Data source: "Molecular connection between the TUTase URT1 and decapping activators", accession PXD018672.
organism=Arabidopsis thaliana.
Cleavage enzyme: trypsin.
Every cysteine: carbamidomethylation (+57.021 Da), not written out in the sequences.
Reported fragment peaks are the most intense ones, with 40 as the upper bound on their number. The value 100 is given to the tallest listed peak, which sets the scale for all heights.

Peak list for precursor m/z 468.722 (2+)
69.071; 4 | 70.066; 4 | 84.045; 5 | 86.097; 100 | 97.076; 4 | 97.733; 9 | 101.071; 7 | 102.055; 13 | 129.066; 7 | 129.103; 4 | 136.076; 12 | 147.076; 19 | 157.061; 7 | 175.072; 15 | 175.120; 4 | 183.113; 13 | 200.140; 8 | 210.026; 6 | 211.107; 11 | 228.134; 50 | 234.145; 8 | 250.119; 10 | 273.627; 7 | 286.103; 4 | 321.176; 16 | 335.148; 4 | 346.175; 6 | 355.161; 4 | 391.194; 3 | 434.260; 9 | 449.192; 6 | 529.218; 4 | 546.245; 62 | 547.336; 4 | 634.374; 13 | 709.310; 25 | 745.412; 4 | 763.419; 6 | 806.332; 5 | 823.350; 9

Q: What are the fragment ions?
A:
mz,ion
70.07,immonium P
86.10,immonium L/I
136.08,immonium Y
175.12,y1
200.14,a2
211.11,b2-NH3
228.13,b2
273.63,y4^2+
335.15,y2
355.16,y5^2+
391.19,b3
449.19,y3
529.22,y4-NH3
546.25,y4
709.31,y5
806.33,y6-NH3
823.35,y6

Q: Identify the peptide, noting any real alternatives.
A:
1. INYPNCR	99%

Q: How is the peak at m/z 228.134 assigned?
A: Assignment for m/z 228.134: b2, i.e. the first 2 residues (IN), charge 1+.